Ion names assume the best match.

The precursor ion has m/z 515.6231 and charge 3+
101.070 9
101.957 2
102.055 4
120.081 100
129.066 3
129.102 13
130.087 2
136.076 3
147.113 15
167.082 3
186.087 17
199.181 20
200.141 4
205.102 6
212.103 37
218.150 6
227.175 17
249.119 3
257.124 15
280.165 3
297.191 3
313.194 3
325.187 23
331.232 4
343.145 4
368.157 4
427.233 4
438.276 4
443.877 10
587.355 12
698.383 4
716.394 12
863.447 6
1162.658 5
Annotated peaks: 147.113 is y1 +K, 218.150 is y2 +A, 331.232 is y3 +I, 587.355 is y6 +AGQ, 716.394 is y7 +E, 227.175 is b2 +II, 129.102 is y1-H2O, 130.087 is y1-NH3, 200.141 is y2-H2O, 698.383 is y7-H2O, 199.181 is a2, 129.066 is internal-AG, 186.087 is internal-GQ, 212.103 is internal-PN, 257.124 is internal-AGQ, 325.187 is internal-PNL, 343.145 is internal-MPN, 101.070 is immonium Q, 102.055 is immonium E, 120.081 is immonium F
Proposed peptides: {"IIMPNLFEAGQIAK": "very high"}
Modified residues: none
Intensity explained: 85%
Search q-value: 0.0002
Source protein: pyridoxal kinase (pdxK, A0A0B7GWD6)
Position in protein: 135-148
Measured neutral mass: 1543.847 Da
Order not fixed by the main ion series: M3-F7, A9-Q11

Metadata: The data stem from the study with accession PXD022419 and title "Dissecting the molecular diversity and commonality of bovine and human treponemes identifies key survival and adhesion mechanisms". Experimental condition: material: cell pellet. The peptides result from digestion with trypsin. The spectra were recorded on Q Exactive.